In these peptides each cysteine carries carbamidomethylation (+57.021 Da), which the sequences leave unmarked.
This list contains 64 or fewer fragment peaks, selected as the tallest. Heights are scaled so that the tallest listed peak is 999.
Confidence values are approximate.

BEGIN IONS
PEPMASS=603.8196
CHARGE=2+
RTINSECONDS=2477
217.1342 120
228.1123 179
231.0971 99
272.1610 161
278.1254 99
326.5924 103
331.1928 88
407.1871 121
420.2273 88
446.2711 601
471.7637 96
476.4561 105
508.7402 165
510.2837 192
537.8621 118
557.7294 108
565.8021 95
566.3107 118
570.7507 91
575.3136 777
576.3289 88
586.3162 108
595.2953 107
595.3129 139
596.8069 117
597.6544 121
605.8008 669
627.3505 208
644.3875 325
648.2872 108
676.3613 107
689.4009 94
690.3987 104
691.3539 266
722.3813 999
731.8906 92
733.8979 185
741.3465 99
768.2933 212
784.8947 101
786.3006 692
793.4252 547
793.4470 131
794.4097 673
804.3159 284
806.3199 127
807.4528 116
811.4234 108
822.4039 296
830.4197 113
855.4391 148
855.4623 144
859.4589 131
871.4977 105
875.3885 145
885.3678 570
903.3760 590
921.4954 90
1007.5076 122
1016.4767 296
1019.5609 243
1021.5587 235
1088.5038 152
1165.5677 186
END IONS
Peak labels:
691.3539	y6
822.4039	y7 +M
272.1610	b3 +SLA
855.4391	b9-CH4SO
595.3129	precursor-NH3++
Sequence: SLALMQM(+15.99)GAIR (confidence 90%)
Mods: oxidation on M7
Monoisotopic mass: 1205.6260 Da
Explained intensity: 7%
Cleavages seen: 3 of 10
Species: Caulobacter vibrioides
Precursor neutral mass: 1205.625 Da
Looks chimeric with: YHDVDSSVLAFEIASR, charge 3, m/z 603.63; its peaks: y4 446.2711, y5 575.3136, y6 722.3813, y7 793.4252, b7 804.3159

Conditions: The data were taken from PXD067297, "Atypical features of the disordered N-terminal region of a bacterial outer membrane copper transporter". Species of origin: Caulobacter vibrioides NA1000. Sample details: strain: NA1000; medium: PYE. Proteins were digested with trypsin. Spectra were acquired on timsTOF Pro.